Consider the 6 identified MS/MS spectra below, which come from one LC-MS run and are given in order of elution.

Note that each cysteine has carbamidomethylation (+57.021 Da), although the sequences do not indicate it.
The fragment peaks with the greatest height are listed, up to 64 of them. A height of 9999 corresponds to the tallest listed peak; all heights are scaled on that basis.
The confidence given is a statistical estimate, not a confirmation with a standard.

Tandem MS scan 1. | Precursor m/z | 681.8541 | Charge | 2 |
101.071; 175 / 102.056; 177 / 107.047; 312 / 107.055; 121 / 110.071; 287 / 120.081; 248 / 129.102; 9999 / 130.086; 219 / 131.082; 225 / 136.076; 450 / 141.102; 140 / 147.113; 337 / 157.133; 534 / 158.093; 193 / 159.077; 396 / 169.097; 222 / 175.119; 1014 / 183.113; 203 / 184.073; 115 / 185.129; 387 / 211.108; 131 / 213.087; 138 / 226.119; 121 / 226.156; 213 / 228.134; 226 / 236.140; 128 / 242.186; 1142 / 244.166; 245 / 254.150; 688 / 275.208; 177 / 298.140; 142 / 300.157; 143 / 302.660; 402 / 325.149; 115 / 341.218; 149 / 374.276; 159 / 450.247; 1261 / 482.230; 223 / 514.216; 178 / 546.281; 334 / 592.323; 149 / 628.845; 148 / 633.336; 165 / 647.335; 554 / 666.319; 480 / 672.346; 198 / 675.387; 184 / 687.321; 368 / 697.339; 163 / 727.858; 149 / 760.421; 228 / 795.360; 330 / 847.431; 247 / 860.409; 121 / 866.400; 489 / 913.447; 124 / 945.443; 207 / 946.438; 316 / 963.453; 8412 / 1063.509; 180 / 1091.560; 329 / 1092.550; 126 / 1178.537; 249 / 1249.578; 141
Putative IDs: {"ASLKPAETDFQR": "secure"}
PTMs: none | Mass error: -0.2 ppm | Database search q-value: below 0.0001 | Order not shown by the fragments: A1-S2, T8-D9, F10-Q11
Annotation:
101.071; 175 <imm Q> / 102.056; 177 <imm E> / 107.047; 312 <?> / 107.055; 121 <?> / 110.071; 287 <?> / 120.081; 248 <imm F> / 129.102; 9999 <?> / 130.086; 219 <?> / 131.082; 225 <a2> / 136.076; 450 <?> / 141.102; 140 <int(PA-CO)> / 147.113; 337 <?> / 157.133; 534 <?> / 158.093; 193 <y1-NH3> / 159.077; 396 <b2> / 169.097; 222 <int(PA)> / 175.119; 1014 <y1> / 183.113; 203 <?> / 184.073; 115 <?> / 185.129; 387 <?> / 211.108; 131 <?> / 213.087; 138 <?> / 226.119; 121 <?> / 226.156; 213 <int(KP)> / 228.134; 226 <?> / 236.140; 128 <?> / 242.186; 1142 <int(LK)> / 244.166; 245 <a3> / 254.150; 688 <b3-H2O> / 275.208; 177 <?> / 298.140; 142 <int(PAE)> / 300.157; 143 <?> / 302.660; 402 <?> / 325.149; 115 <?> / 341.218; 149 <?> / 374.276; 159 <?> / 450.247; 1261 <y3> / 482.230; 223 <y8(2+)> / 514.216; 178 <int(PAETD)> / 546.281; 334 <y9(2+)> / 592.323; 149 <?> / 628.845; 148 <?> / 633.336; 165 <?> / 647.335; 554 <?> / 666.319; 480 <y5> / 672.346; 198 <?> / 675.387; 184 <?> / 687.321; 368 <?> / 697.339; 163 <?> / 727.858; 149 <?> / 760.421; 228 <?> / 795.360; 330 <y6> / 847.431; 247 <?> / 860.409; 121 <?> / 866.400; 489 <y7> / 913.447; 124 <b9> / 945.443; 207 <y8-H2O> / 946.438; 316 <y8-NH3> / 963.453; 8412 <y8> / 1063.509; 180 <?> / 1091.560; 329 <y9> / 1092.550; 126 <?> / 1178.537; 249 <?> / 1249.578; 141 <?>
Probably mixed in: IADSEGDWDVKK, charge 2, m/z 681.83; its peaks: y1 147.113, b2 185.129, y2 275.208, b3 300.157, y3 374.276, y5 675.387, y7 847.431, y9 1063.509, y10 1178.537, y11 1249.578

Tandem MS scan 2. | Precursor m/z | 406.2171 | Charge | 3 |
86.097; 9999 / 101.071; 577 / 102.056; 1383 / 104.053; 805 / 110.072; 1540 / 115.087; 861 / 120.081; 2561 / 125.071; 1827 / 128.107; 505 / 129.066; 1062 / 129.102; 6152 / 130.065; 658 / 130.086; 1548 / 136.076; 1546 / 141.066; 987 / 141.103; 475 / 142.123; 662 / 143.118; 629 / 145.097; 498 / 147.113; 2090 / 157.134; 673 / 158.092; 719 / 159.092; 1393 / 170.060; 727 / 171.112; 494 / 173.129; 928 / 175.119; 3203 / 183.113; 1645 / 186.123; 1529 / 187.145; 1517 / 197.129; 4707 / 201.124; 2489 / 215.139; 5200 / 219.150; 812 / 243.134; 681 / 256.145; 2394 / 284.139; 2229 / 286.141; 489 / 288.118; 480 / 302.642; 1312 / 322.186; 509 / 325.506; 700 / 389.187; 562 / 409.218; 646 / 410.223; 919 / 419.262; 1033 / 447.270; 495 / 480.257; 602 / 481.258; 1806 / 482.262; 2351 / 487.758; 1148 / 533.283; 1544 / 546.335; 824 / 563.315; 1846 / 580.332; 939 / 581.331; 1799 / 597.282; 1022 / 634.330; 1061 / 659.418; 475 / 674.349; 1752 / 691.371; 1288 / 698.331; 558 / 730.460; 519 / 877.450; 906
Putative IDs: {"ELPWQGSSGKK": "secure"}
PTMs: none | Mass error: +3.8 ppm | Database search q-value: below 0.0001 | Order not shown by the fragments: E1-L2, G6-S7, S8-K10
Annotation:
86.097; 9999 <imm L/I> / 101.071; 577 <imm Q> / 102.056; 1383 <a1> / 104.053; 805 <?> / 110.072; 1540 <?> / 115.087; 861 <?> / 120.081; 2561 <?> / 125.071; 1827 <?> / 128.107; 505 <?> / 129.066; 1062 <?> / 129.102; 6152 <y1-H2O> / 130.065; 658 <?> / 130.086; 1548 <y1-NH3> / 136.076; 1546 <?> / 141.066; 987 <?> / 141.103; 475 <?> / 142.123; 662 <?> / 143.118; 629 <?> / 145.097; 498 <?> / 147.113; 2090 <y1> / 157.134; 673 <?> / 158.092; 719 <?> / 159.092; 1393 <imm W> / 170.060; 727 <?> / 171.112; 494 <?> / 173.129; 928 <?> / 175.119; 3203 <?> / 183.113; 1645 <?> / 186.123; 1529 <?> / 187.145; 1517 <?> / 197.129; 4707 <?> / 201.124; 2489 <?> / 215.139; 5200 <a2> / 219.150; 812 <?> / 243.134; 681 <b2> / 256.145; 2394 <?> / 284.139; 2229 <?> / 286.141; 489 <?> / 288.118; 480 <?> / 302.642; 1312 <?> / 322.186; 509 <?> / 325.506; 700 <y9(3+)> / 389.187; 562 <?> / 409.218; 646 <?> / 410.223; 919 <?> / 419.262; 1033 <y4> / 447.270; 495 <?> / 480.257; 602 <?> / 481.258; 1806 <?> / 482.262; 2351 <?> / 487.758; 1148 <y9(2+)> / 533.283; 1544 <?> / 546.335; 824 <?> / 563.315; 1846 <y6> / 580.332; 939 <?> / 581.331; 1799 <?> / 597.282; 1022 <?> / 634.330; 1061 <?> / 659.418; 475 <?> / 674.349; 1752 <y7-NH3> / 691.371; 1288 <y7> / 698.331; 558 <?> / 730.460; 519 <?> / 877.450; 906 <y8>

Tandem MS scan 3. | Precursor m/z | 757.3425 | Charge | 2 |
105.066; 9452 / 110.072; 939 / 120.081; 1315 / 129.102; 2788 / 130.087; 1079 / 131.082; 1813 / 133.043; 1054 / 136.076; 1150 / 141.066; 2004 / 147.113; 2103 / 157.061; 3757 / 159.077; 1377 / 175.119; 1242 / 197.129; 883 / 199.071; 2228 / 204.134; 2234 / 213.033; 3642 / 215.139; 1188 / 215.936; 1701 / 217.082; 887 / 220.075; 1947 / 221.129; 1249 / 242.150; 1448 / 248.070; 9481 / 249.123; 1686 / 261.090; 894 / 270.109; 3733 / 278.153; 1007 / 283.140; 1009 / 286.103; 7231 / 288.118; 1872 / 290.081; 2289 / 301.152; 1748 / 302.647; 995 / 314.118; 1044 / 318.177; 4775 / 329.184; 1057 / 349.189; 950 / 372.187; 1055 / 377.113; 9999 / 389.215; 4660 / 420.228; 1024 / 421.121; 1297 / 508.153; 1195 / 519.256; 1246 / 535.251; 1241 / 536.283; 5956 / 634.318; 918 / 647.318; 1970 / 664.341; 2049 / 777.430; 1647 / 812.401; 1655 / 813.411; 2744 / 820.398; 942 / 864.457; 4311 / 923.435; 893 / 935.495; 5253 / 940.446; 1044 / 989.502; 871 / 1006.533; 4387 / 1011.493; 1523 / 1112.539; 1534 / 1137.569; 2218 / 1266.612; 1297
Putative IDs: {"SCEMAASLQFANGK": "secure"}
PTMs: only the fixed ones | Mass error: +0.2 ppm | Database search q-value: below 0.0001 | Order not shown by the fragments: S1-C2
Annotation:
105.066; 9452 <?> / 110.072; 939 <?> / 120.081; 1315 <imm F> / 129.102; 2788 <y1-H2O> / 130.087; 1079 <y1-NH3> / 131.082; 1813 <int(AS-CO)> / 133.043; 1054 <imm C(cam)> / 136.076; 1150 <?> / 141.066; 2004 <int(AS-H2O)> / 147.113; 2103 <y1> / 157.061; 3757 <?> / 159.077; 1377 <int(AS)> / 175.119; 1242 <?> / 197.129; 883 <?> / 199.071; 2228 <?> / 204.134; 2234 <y2> / 213.033; 3642 <?> / 215.139; 1188 <?> / 215.936; 1701 <?> / 217.082; 887 <?> / 220.075; 1947 <a2> / 221.129; 1249 <?> / 242.150; 1448 <int(LQ)> / 248.070; 9481 <b2> / 249.123; 1686 <?> / 261.090; 894 <int(EM)> / 270.109; 3733 <?> / 278.153; 1007 <?> / 283.140; 1009 <?> / 286.103; 7231 <?> / 288.118; 1872 <?> / 290.081; 2289 <int(CE)> / 301.152; 1748 <y3-NH3> / 302.647; 995 <?> / 314.118; 1044 <?> / 318.177; 4775 <y3> / 329.184; 1057 <int(SLQ)> / 349.189; 950 <?> / 372.187; 1055 <y4-NH3> / 377.113; 9999 <b3> / 389.215; 4660 <y4> / 420.228; 1024 <?> / 421.121; 1297 <int(CEM)> / 508.153; 1195 <b4> / 519.256; 1246 <y5-NH3> / 535.251; 1241 <?> / 536.283; 5956 <y5> / 634.318; 918 <?> / 647.318; 1970 <y6-NH3> / 664.341; 2049 <y6> / 777.430; 1647 <y7> / 812.401; 1655 <?> / 813.411; 2744 <?> / 820.398; 942 <?> / 864.457; 4311 <y8> / 923.435; 893 <?> / 935.495; 5253 <y9> / 940.446; 1044 <?> / 989.502; 871 <y10-NH3> / 1006.533; 4387 <y10> / 1011.493; 1523 <?> / 1112.539; 1534 <?> / 1137.569; 2218 <y11> / 1266.612; 1297 <y12>

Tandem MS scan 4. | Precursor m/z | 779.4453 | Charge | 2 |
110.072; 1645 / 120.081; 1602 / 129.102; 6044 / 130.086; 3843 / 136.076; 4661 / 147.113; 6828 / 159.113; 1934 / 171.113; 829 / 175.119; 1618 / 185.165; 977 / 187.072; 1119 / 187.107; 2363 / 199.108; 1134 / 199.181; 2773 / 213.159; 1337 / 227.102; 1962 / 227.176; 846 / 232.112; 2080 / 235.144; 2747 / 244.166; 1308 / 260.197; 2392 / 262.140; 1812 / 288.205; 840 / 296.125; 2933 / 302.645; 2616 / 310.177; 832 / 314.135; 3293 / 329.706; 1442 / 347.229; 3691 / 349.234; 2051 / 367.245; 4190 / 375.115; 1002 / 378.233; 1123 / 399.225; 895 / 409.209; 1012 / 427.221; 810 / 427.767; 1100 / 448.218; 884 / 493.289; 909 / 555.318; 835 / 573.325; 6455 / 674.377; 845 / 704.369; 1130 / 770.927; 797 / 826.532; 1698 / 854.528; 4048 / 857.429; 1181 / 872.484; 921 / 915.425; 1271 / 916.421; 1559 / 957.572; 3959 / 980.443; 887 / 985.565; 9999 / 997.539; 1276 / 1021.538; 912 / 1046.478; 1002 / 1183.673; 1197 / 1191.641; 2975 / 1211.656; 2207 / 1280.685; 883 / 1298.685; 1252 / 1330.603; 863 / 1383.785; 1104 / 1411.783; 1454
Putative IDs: {"LPRPPPPVMPESLK": "secure"}
PTMs: none | Mass error: +0.8 ppm | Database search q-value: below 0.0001 | Order not shown by the fragments: L1-P2, P10-E11
Annotation:
110.072; 1645 <?> / 120.081; 1602 <?> / 129.102; 6044 <y1-H2O> / 130.086; 3843 <y1-NH3> / 136.076; 4661 <?> / 147.113; 6828 <y1> / 159.113; 1934 <?> / 171.113; 829 <?> / 175.119; 1618 <?> / 185.165; 977 <?> / 187.072; 1119 <?> / 187.107; 2363 <?> / 199.108; 1134 <int(PE-CO)> / 199.181; 2773 <?> / 213.159; 1337 <?> / 227.102; 1962 <int(PE)> / 227.176; 846 <?> / 232.112; 2080 <?> / 235.144; 2747 <?> / 244.166; 1308 <?> / 260.197; 2392 <y2> / 262.140; 1812 <?> / 288.205; 840 <?> / 296.125; 2933 <int(PES-H2O)> / 302.645; 2616 <?> / 310.177; 832 <?> / 314.135; 3293 <int(PES)> / 329.706; 1442 <?> / 347.229; 3691 <y3> / 349.234; 2051 <b3-H2O> / 367.245; 4190 <b3> / 375.115; 1002 <?> / 378.233; 1123 <b7(2+)> / 399.225; 895 <?> / 409.209; 1012 <?> / 427.221; 810 <int(PESL)> / 427.767; 1100 <b8(2+)> / 448.218; 884 <?> / 493.289; 909 <b9(2+)> / 555.318; 835 <y5-H2O> / 573.325; 6455 <y5> / 674.377; 845 <y12(2+)> / 704.369; 1130 <y6> / 770.927; 797 <prec-NH3(2+)> / 826.532; 1698 <a8> / 854.528; 4048 <b8> / 857.429; 1181 <?> / 872.484; 921 <?> / 915.425; 1271 <?> / 916.421; 1559 <?> / 957.572; 3959 <a9> / 980.443; 887 <?> / 985.565; 9999 <b9> / 997.539; 1276 <y9> / 1021.538; 912 <?> / 1046.478; 1002 <?> / 1183.673; 1197 <a11> / 1191.641; 2975 <y11> / 1211.656; 2207 <b11> / 1280.685; 883 <b12-H2O> / 1298.685; 1252 <b12> / 1330.603; 863 <?> / 1383.785; 1104 <a13> / 1411.783; 1454 <b13>

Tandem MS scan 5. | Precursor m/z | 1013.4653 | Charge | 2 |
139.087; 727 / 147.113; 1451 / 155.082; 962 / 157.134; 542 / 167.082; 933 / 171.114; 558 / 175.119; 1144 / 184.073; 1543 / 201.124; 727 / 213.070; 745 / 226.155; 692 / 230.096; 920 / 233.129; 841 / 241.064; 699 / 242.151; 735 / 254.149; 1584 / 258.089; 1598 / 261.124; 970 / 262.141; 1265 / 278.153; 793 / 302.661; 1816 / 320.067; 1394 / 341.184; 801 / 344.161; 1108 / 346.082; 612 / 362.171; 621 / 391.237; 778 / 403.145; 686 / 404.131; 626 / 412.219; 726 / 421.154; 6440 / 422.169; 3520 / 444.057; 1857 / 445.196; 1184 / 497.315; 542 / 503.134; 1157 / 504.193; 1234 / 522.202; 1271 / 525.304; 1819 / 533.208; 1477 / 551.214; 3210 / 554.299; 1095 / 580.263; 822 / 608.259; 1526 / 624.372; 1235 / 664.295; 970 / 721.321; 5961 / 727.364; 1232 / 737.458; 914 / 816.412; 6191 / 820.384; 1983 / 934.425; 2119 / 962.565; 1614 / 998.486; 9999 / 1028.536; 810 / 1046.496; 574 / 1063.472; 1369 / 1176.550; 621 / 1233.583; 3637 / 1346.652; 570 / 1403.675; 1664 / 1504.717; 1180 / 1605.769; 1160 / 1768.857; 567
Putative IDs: {"CPYTTGLGLENVGIECDK": "secure"}
PTMs: only the fixed ones | Mass error: -1.1 ppm | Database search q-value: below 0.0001 | Order not shown by the fragments: C1-P2
Annotation:
139.087; 727 <?> / 147.113; 1451 <y1> / 155.082; 962 <?> / 157.134; 542 <?> / 167.082; 933 <?> / 171.114; 558 <int(GL)> / 175.119; 1144 <?> / 184.073; 1543 <?> / 201.124; 727 <?> / 213.070; 745 <?> / 226.155; 692 <?> / 230.096; 920 <a2> / 233.129; 841 <int(PY-CO)> / 241.064; 699 <?> / 242.151; 735 <?> / 254.149; 1584 <?> / 258.089; 1598 <b2> / 261.124; 970 <int(PY)> / 262.141; 1265 <y2> / 278.153; 793 <?> / 302.661; 1816 <?> / 320.067; 1394 <?> / 341.184; 801 <?> / 344.161; 1108 <int(PYT-H2O)> / 346.082; 612 <?> / 362.171; 621 <int(PYT)> / 391.237; 778 <?> / 403.145; 686 <b3-H2O> / 404.131; 626 <?> / 412.219; 726 <?> / 421.154; 6440 <b3> / 422.169; 3520 <y3> / 444.057; 1857 <?> / 445.196; 1184 <?> / 497.315; 542 <?> / 503.134; 1157 <?> / 504.193; 1234 <b4-H2O> / 522.202; 1271 <b4> / 525.304; 1819 <?> / 533.208; 1477 <y4-H2O> / 551.214; 3210 <y4> / 554.299; 1095 <?> / 580.263; 822 <y10-NH3(2+)> / 608.259; 1526 <?> / 624.372; 1235 <?> / 664.295; 970 <y5> / 721.321; 5961 <y6> / 727.364; 1232 <?> / 737.458; 914 <?> / 816.412; 6191 <?> / 820.384; 1983 <y7> / 934.425; 2119 <y8> / 962.565; 1614 <?> / 998.486; 9999 <?> / 1028.536; 810 <?> / 1046.496; 574 <?> / 1063.472; 1369 <y9> / 1176.550; 621 <y10> / 1233.583; 3637 <y11> / 1346.652; 570 <y12> / 1403.675; 1664 <y13> / 1504.717; 1180 <y14> / 1605.769; 1160 <y15> / 1768.857; 567 <y16>

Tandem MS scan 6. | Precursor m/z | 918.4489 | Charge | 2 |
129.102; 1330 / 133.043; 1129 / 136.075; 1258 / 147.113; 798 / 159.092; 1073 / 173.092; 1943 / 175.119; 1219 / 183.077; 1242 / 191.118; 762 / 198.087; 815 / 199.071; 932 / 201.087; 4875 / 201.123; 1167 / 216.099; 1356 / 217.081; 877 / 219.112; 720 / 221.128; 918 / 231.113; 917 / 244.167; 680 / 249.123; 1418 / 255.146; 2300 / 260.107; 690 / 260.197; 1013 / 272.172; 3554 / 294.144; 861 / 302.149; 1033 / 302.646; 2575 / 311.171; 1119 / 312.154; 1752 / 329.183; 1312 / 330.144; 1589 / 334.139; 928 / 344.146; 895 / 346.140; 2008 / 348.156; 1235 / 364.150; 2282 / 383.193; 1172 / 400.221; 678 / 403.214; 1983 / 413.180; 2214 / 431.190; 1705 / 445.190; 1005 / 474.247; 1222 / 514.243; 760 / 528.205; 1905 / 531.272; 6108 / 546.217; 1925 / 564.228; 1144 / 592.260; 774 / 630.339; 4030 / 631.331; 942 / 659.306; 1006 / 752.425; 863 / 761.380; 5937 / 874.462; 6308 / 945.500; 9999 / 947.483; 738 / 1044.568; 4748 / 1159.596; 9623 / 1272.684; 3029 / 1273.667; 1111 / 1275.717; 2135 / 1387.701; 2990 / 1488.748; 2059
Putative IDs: {"EAFTDIDVALMVGAMPR": "probable"}
PTMs: none | Mass error: -6.8 ppm | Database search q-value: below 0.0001 | Order not shown by the fragments: E1-A2
Annotation:
129.102; 1330 <?> / 133.043; 1129 <?> / 136.075; 1258 <?> / 147.113; 798 <?> / 159.092; 1073 <?> / 173.092; 1943 <a2> / 175.119; 1219 <y1> / 183.077; 1242 <b2-H2O> / 191.118; 762 <int(AF-CO)> / 198.087; 815 <?> / 199.071; 932 <int(TD-H2O)> / 201.087; 4875 <b2> / 201.123; 1167 <?> / 216.099; 1356 <?> / 217.081; 877 <int(TD)> / 219.112; 720 <int(AF)> / 221.128; 918 <int(FT-CO)> / 231.113; 917 <int(FT-H2O)> / 244.167; 680 <?> / 249.123; 1418 <int(FT)> / 255.146; 2300 <y2-NH3> / 260.107; 690 <int(GAM)> / 260.197; 1013 <?> / 272.172; 3554 <y2> / 294.144; 861 <?> / 302.149; 1033 <?> / 302.646; 2575 <?> / 311.171; 1119 <?> / 312.154; 1752 <?> / 329.183; 1312 <?> / 330.144; 1589 <b3-H2O> / 334.139; 928 <?> / 344.146; 895 <int(DID)> / 346.140; 2008 <int(FTD-H2O)> / 348.156; 1235 <b3> / 364.150; 2282 <int(FTD)> / 383.193; 1172 <?> / 400.221; 678 <?> / 403.214; 1983 <y3> / 413.180; 2214 <?> / 431.190; 1705 <b4-H2O> / 445.190; 1005 <int(TDID)> / 474.247; 1222 <y4> / 514.243; 760 <y5-NH3> / 528.205; 1905 <?> / 531.272; 6108 <y5> / 546.217; 1925 <b5-H2O> / 564.228; 1144 <b5> / 592.260; 774 <?> / 630.339; 4030 <y6> / 631.331; 942 <?> / 659.306; 1006 <b6-H2O> / 752.425; 863 <?> / 761.380; 5937 <y7> / 874.462; 6308 <y8> / 945.500; 9999 <y9> / 947.483; 738 <?> / 1044.568; 4748 <y10> / 1159.596; 9623 <y11> / 1272.684; 3029 <y12> / 1273.667; 1111 <?> / 1275.717; 2135 <?> / 1387.701; 2990 <y13> / 1488.748; 2059 <y14>

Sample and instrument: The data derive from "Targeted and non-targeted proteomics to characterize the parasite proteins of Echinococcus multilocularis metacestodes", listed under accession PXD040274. The sample derives from Echinococcus multilocularis. Sample details: material: metacestode vesicle tissue; method: nanoLC C18, Q Exactive, data-dependent label-free. Proteins were cut into peptides with trypsin. Precursors were fragmented using HCD.